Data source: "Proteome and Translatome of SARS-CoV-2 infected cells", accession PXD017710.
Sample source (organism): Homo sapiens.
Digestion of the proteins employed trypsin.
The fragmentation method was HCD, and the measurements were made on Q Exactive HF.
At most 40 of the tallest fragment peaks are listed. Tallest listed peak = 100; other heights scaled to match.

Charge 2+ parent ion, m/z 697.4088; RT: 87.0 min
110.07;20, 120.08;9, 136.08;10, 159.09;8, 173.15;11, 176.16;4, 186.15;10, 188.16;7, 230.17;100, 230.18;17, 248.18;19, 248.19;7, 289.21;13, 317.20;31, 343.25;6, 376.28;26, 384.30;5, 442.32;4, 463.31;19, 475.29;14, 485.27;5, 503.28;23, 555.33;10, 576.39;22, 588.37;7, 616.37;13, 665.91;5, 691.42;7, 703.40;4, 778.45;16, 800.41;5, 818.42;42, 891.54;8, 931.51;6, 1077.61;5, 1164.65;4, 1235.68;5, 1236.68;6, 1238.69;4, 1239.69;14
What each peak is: 376.28 is y1 +K[TMT6plex], 463.31 is y2 +S, 576.39 is y3 +I, 691.42 is y4 +D, 778.45 is y5 +S, 891.54 is y6 +L, 1077.61 is y7 +W, 317.20 is b1 +[TMT6plex]-S, 503.28 is b2 +W, 616.37 is b3 +L, 703.40 is b4 +S, 818.42 is b5 +D, 931.51 is b6 +I, 485.27 is b2-H2O, 800.41 is b5-H2O, 289.21 is a1, 475.29 is a2, 588.37 is a3, 159.09 is imm(W), 230.17 is intact tag
First choice: [TMT6plex]-SWLSDISK[TMT6plex]
Confidence: confident
Mods: a TMT 6/10/11-plex tag on the N-terminus and a TMT 6/10/11-plex tag on K8; Calculated monoisotopic mass: 1392.8019 Da; Backbone bonds with an ion: 7 of 7; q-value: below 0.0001; Source protein: Prolyl 3-hydroxylase OGFOD1 (OGFOD1, Q8N543); Position in protein: 125-132; Taxon: Homo sapiens; Measured neutral mass: 1392.803 Da